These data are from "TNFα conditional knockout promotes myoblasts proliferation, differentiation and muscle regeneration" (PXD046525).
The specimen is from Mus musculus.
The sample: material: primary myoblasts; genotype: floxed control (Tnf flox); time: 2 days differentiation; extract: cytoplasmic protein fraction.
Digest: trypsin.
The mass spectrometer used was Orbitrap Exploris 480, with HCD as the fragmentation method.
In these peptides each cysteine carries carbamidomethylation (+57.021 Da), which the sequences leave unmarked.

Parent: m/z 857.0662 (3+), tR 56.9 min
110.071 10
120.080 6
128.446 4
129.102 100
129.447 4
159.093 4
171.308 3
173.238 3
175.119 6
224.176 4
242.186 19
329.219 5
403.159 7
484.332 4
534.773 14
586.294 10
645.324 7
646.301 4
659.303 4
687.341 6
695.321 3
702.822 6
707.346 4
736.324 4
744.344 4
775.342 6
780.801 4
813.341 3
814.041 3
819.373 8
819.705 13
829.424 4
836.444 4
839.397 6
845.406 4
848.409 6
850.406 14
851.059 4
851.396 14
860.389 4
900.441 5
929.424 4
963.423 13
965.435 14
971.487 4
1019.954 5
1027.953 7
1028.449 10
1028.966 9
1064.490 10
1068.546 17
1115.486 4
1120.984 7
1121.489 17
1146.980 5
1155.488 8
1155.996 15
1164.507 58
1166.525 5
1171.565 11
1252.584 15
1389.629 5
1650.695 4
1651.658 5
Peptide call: LKSWEFQTCHSTVDYTTFYR
Certainty: 99%
Mods: only the fixed ones | Mass error: +0.9 ppm | Matched intensity: 57% | Backbone bonds with an ion: 16 of 19 | From protein: BMP-binding endothelial regulator protein (Bmper, Q8CJ69) | Residues whose order the peaks leave open: F6-Q7, T17-Y19
What each peak is: [(110.071, "imm H"), (120.080, "imm F"), (159.093, "imm W"), (175.119, "y1"), (224.176, "b2-H2O"), (242.186, "b2"), (329.219, "b3"), (403.159, "int SWE"), (586.294, "y4"), (659.303, "b10²⁺"), (687.341, "y5"), (695.321, "y11²⁺"), (702.822, "b11²⁺"), (744.344, "b12-H2O²⁺"), (775.342, "y12²⁺"), (819.373, "y19³⁺"), (819.705, "y19³⁺+i"), (850.406, "y6"), (851.059, "prec-H2O³⁺"), (851.396, "prec-NH3³⁺"), (860.389, "b14²⁺"), (963.423, "y15²⁺"), (965.435, "y7"), (1027.953, "y16²⁺"), (1028.449, "y16²⁺+i"), (1064.490, "y8"), (1120.984, "y17²⁺"), (1121.489, "y17²⁺+i"), (1155.488, "y18-H2O²⁺"), (1155.996, "y18-NH3²⁺"), (1164.507, "y18²⁺"), (1252.584, "y10"), (1389.629, "y11"), (1650.695, "y13")]